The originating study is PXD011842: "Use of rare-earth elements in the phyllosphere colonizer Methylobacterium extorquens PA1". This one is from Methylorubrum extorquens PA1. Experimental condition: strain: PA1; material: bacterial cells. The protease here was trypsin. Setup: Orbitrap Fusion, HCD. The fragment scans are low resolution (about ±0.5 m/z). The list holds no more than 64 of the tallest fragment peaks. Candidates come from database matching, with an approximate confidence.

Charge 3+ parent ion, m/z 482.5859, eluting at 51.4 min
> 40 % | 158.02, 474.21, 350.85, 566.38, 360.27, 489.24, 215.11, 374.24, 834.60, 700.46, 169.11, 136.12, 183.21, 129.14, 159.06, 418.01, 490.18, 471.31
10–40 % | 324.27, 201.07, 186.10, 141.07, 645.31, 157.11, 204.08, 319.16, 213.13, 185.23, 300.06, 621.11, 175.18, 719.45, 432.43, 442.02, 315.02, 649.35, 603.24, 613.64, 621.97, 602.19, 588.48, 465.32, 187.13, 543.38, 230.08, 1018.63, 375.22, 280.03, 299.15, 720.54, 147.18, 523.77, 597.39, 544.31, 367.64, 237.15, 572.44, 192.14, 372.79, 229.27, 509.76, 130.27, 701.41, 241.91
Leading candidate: NAELALDMVDRAK (0.99)
Monoisotopic mass: 1444.7344 Da
Intensity explained: 33%
Backbone bonds with an ion: 10 of 12
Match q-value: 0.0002
Stretches of unproven order: N1-A2, R11-A12
What each peak is:
* 129.14 = y1-H2O
* 147.18 = y1
* 158.02 = a2
* 186.10 = b2
* 315.02 = b3
* 360.27 = y6^2+
* 374.24 = y3
* 418.01 = y7^2+
* 474.21 = y8^2+
* 489.24 = y4
* 509.76 = y9^2+
* 566.38 = y10^2+
* 588.48 = y5
* 719.45 = y6
* 834.60 = y7
* 1018.63 = y9